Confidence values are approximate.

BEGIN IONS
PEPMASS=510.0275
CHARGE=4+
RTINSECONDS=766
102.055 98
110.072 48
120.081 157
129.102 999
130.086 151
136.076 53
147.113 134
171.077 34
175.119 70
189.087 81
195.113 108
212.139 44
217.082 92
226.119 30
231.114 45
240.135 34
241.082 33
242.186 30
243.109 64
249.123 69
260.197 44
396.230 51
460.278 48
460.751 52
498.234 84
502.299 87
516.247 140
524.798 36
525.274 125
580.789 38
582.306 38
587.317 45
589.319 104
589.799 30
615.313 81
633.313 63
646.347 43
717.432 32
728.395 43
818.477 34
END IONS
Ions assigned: 147.113 (y1 +K) | 260.197 (y2 +I) | 502.299 (y4 +NQ) | 717.432 (y6 +SK) | 818.477 (y7 +T) | 582.306 (y10++ +SEE) | 646.347 (y11++ +K) | 129.102 (y1-H2O) | 130.086 (y1-NH3) | 242.186 (y2-H2O) | 516.247 (b4-H2O) | 615.313 (b5-H2O) | 728.395 (b6-H2O) | 102.055 (a1) | 249.123 (a2) | 120.081 (immonium F)
Best candidate: EFKEVLKSEETSKNQIK
Match confidence: near certain
Alternatives: nothing close
Monoisotopic mass: 2036.0790 Da | Error: +0.9 ppm | Share of listed intensity explained: 61% | Cleavages seen: 7 of 16 | Protein's organism: Homo sapiens | Neutral mass: 2036.081 Da | Stretches of unproven order: E1-L6, S8-E10, S12-K13, N14-Q15

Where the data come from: Sample source (organism): Homo sapiens. Sample details: strain: HUVEC (primary human umbilical vein endothelial cells); material: endothelial cells; treatment: interleukin 1-beta; extract: cytoplasmic fraction; method: Q Exactive, data-dependent acquisition, label-free. For digestion, trypsin was used. Tandem mass spectra were obtained by HCD.